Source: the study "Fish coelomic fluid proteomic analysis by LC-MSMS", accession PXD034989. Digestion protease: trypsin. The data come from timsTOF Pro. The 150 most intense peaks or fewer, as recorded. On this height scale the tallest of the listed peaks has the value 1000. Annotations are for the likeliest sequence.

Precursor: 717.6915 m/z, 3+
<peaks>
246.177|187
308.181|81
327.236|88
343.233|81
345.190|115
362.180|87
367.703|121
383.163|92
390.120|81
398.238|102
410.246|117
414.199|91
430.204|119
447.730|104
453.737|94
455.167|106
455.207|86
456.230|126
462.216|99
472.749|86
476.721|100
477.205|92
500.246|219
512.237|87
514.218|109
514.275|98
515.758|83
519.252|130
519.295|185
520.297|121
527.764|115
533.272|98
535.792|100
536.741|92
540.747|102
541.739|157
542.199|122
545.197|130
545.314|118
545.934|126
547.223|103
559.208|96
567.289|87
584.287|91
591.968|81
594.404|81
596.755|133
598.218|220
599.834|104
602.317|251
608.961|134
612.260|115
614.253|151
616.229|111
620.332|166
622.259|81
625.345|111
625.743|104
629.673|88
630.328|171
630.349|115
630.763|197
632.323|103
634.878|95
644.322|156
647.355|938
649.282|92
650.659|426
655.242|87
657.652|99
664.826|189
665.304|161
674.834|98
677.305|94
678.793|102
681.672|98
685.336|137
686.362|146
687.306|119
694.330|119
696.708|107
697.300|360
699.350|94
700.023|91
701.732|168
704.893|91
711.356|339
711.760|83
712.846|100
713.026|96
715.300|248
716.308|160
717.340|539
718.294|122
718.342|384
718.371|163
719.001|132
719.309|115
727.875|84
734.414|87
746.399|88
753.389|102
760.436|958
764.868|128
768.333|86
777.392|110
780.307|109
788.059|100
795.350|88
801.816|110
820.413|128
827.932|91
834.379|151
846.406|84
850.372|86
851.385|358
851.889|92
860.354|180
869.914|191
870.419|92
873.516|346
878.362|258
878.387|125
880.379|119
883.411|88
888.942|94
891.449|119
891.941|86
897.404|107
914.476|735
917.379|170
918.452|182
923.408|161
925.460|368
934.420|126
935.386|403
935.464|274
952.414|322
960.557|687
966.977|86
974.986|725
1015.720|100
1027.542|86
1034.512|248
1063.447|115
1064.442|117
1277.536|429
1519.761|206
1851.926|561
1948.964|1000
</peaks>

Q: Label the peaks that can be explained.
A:
mz,ion
246.177,y(2)
477.205,int(YGQQ)
519.295,y(4)
520.297,y(4) 13C
535.792,y(9)-H2O(2+)
559.208,b(4)
598.218,b(5)-H2O
599.834,y(10)-H2O(2+)
616.229,b(5)
630.328,y(5)-NH3
630.763,b(11)-H2O(2+)
647.355,y(5)
687.306,b(12)-H2O(2+)
697.300,b(6)-H2O
715.300,b(6)
716.308,b(6) 13C
760.436,y(6)
850.372,a(7)
860.354,b(7)-H2O
873.516,y(7)
878.362,b(7)
917.379,b(8)-H2O
935.386,b(8)
960.557,y(8)
1063.447,b(9)
1064.442,b(9) 13C

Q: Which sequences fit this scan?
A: EEYHGVYGQQSLLQC[Carbamidomethyl]IVK
Conf.: firm

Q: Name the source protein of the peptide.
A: Ig-like domain-containing protein (LOC110485816, A0A8C7SWT8, Oncorhynchus mykiss), residues 33 to 50 (other genes whose proteins hold it: 1).